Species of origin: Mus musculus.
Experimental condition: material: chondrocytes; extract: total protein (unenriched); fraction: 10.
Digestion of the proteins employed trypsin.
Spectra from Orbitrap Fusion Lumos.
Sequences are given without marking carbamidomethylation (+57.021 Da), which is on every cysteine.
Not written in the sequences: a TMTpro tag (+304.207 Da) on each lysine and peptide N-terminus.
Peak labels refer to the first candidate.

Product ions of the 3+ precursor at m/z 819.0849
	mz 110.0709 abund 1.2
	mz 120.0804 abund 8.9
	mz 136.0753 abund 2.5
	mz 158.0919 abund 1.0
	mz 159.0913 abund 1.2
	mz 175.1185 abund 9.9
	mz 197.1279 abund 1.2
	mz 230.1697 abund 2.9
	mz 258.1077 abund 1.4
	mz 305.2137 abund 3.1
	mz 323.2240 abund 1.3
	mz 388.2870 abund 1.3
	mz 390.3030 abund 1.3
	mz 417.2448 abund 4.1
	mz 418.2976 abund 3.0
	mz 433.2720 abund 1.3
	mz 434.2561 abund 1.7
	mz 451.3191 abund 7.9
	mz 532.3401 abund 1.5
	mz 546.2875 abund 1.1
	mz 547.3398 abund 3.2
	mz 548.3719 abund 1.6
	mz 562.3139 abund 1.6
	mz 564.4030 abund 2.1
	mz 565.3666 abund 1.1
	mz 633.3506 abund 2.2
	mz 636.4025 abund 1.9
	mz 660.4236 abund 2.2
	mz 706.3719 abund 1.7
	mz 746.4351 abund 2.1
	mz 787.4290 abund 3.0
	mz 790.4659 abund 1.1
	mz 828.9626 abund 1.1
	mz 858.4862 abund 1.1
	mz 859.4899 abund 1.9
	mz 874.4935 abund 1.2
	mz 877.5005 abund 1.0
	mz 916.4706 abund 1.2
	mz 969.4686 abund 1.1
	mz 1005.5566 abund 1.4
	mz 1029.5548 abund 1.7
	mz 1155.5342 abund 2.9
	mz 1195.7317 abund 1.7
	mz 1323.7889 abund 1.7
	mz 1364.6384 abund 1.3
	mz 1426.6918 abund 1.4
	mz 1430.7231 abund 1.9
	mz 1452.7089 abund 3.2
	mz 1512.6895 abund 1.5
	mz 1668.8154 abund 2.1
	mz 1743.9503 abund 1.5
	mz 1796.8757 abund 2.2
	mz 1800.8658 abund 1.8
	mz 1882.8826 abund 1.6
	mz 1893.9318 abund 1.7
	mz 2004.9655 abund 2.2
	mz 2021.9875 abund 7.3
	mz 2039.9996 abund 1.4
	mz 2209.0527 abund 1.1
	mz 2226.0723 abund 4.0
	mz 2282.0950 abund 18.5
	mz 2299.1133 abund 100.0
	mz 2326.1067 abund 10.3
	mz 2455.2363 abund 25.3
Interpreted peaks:
ion	m/z
y1	175.1185
y3	417.2448
y4	546.2875
y6	787.4290
y7	916.4706
y8	1029.5548
y12	1430.7231
y16	1893.9318
y17	2021.9875
b1	434.2561
b2	562.3139
b3	633.3506
b4	746.4351
b5	874.4935
b10	1426.6918
b12	1668.8154
b13	1796.8757
y1-NH3	158.0919
y17-NH3	2004.9655
p	2455.2363
intact tag	305.2137
Call: EQALQEAMAQLEQLELER plus a sodium ion in place of a proton (+21.982 Da), site not determined, probability 90%
From protein: Switch-associated protein 70 (Swap70, Q6A028)
Protein's organism: Mus musculus